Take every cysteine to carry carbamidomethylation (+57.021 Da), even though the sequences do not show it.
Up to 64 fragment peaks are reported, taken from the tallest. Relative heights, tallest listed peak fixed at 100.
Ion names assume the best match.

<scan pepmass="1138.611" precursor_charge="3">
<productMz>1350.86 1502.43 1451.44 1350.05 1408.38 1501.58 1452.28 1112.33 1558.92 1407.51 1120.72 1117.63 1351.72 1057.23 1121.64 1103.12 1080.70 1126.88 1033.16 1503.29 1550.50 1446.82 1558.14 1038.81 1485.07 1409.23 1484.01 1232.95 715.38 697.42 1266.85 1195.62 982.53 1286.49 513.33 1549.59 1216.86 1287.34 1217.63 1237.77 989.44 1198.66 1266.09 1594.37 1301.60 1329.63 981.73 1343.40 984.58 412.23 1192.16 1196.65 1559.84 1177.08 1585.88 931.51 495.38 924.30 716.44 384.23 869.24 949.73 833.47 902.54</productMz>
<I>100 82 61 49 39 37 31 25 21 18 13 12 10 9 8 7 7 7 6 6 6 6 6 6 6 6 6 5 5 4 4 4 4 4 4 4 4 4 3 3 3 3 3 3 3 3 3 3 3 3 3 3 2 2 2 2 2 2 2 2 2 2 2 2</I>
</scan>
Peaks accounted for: 1216.86 y23++, 1350.05 y26++, 1407.51 y27++, 1451.44 y28++, 1501.58 y29++, 412.23 b5+, 513.33 b6+, 715.38 b8+, 982.53 b11+, 495.38 b6-H2O+, 1057.23 y31-H2O+++ or y31-NH3+++, 716.44 b8+ iso1
Assignment: GVAALTSDPAVQAIVLDTASDVLDK[Label:13C(6)15N(2)]ASSLIEEAK[Label:13C(6)15N(2)] (0.90)
PTMs: a heavy SILAC label on K25 and a heavy SILAC label on K34
Chemical formula: C135[13C]12H249N33[15N]4O54
Theoretical neutral mass: 3412.8160 Da
Share of listed intensity explained: 28%
Bond coverage: 5 of 33
Protein match: Talin-1 (TLN1, Q9Y490)
Location: 1137-1170
Species: Homo sapiens
Precursor neutral mass: 3412.811 Da

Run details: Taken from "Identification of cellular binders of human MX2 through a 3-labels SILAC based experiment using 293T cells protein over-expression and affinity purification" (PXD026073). Sample origin: Homo sapiens. Sample conditions: strain: 293T; material: cell lysate; extract: streptavidin affinity purification. The peptides result from digestion with trypsin. Measured on LTQ Orbitrap Velos. Expect fragment mass errors of up to 0.5 m/z.